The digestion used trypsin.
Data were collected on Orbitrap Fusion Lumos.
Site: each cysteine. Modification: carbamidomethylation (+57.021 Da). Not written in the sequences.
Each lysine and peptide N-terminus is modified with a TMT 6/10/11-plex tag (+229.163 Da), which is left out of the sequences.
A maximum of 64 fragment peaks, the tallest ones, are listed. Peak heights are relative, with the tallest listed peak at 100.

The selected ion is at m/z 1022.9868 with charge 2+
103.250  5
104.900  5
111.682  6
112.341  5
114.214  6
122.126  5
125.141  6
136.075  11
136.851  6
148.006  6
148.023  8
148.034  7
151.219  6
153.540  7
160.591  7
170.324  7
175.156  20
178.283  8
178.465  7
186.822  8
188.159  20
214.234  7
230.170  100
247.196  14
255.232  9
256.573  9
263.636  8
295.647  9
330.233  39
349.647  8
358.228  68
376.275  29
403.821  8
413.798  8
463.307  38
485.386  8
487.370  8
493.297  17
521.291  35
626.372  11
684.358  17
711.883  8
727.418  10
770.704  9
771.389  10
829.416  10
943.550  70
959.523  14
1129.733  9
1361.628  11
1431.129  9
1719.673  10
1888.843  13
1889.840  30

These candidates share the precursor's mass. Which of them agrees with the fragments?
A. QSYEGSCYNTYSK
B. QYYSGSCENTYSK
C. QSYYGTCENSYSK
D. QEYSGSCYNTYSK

Answer: B
Matched b and y ions by option: 5 for A, 9 for B, 5 for C and 5 for D.

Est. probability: 99%
Assignments:
immonium Y: 136.075
tag ion: 230.170
a1+: 330.233
b1+: 358.228
y1+: 376.275
y2+: 463.307
a2+: 493.297
b2+: 521.291
y3+: 626.372
b3+: 684.358
y4+: 727.418
b4+: 771.389
y10+: 1361.628